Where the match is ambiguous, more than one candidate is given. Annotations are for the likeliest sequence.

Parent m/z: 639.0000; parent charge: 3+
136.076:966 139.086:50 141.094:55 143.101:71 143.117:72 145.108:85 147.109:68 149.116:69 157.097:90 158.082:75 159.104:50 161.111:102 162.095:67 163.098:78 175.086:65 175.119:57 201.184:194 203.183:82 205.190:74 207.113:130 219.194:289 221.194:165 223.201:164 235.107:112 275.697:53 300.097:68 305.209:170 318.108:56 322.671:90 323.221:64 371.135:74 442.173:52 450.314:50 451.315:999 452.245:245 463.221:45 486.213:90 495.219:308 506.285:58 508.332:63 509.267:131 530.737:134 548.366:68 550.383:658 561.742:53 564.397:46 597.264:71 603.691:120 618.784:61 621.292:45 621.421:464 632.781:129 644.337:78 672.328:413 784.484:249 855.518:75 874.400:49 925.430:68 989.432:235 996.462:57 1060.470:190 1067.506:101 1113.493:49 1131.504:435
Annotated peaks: y1+ = 451.315, y2+ = 550.383, y2++ = 275.697, y3+ = 621.421, y4+ = 784.484, y5+ = 855.518, b1+ = 452.245, b2+ = 509.267, b3+ = 672.328, b4+ = 874.400, b5+ = 989.432, b6+ = 1060.470, b7+ = 1131.504, b5-CH4SO+ = 925.430, b6-CH4SO+ = 996.462, b7-CH4SO+ = 1067.506, b7-H2O+ = 1113.493, a3+ = 644.337, int AY-CO = 207.113, int AY = 235.107, int W[+15.9949]D = 318.108, imm Y = 136.076, whole tag = 305.209
Rank 1: [+304.2054]-M[+15.9949]GYW[+15.9949]DAAYAVK[+304.2054] [0.90]
Modified residues: an iTRAQ 8-plex tag on the N-terminus, oxidation on M1, oxidation on W4 and an iTRAQ 8-plex tag on K11 | Calculated mass: 1913.9807 Da | Mass error: -1.3 ppm | Explained intensity: 62% | Source protein: Ribulose bisphosphate carboxylase large chain (rbcL, Q9TK52) | Protein's organism: Phaeodactylum tricornutum | Observed mass: 1913.978 Da | Order not shown by the fragments: none

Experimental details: The sample is from Phaeodactylum tricornutum. Sample details: material: cells. Enzyme used for proteolysis: trypsin. The instrument used was LTQ Orbitrap Velos.